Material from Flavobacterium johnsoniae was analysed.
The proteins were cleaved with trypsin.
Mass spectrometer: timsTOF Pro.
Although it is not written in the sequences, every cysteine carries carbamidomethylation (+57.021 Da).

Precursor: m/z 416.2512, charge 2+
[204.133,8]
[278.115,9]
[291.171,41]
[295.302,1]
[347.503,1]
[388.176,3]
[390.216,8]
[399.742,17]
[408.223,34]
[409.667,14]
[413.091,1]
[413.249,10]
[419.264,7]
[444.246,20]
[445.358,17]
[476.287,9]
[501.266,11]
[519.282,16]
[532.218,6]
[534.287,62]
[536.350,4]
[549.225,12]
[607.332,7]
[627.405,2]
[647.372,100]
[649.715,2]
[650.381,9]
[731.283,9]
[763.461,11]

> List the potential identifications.
AIIDKSGK (confident)

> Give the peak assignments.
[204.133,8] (y2)
[278.115,9] (?)
[291.171,41] (y3)
[295.302,1] (?)
[347.503,1] (?)
[388.176,3] (?)
[390.216,8] (?)
[399.742,17] (?)
[408.223,34] (?)
[409.667,14] (?)
[413.091,1] (?)
[413.249,10] (?)
[419.264,7] (y4)
[444.246,20] (int(IDKS))
[445.358,17] (?)
[476.287,9] (?)
[501.266,11] (?)
[519.282,16] (?)
[532.218,6] (?)
[534.287,62] (y5)
[536.350,4] (?)
[549.225,12] (?)
[607.332,7] (?)
[627.405,2] (?)
[647.372,100] (y6)
[649.715,2] (?)
[650.381,9] (?)
[731.283,9] (?)
[763.461,11] (?)

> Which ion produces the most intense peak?
The peak at m/z 647.372 comes from y6, that is, the last 6 residues (IDKSGK), charge 1+.

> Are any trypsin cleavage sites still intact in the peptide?
Yes, 1: after K5.

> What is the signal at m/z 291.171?
m/z 291.171 is assigned as y3, that is, the last 3 residues (SGK), charge 1+.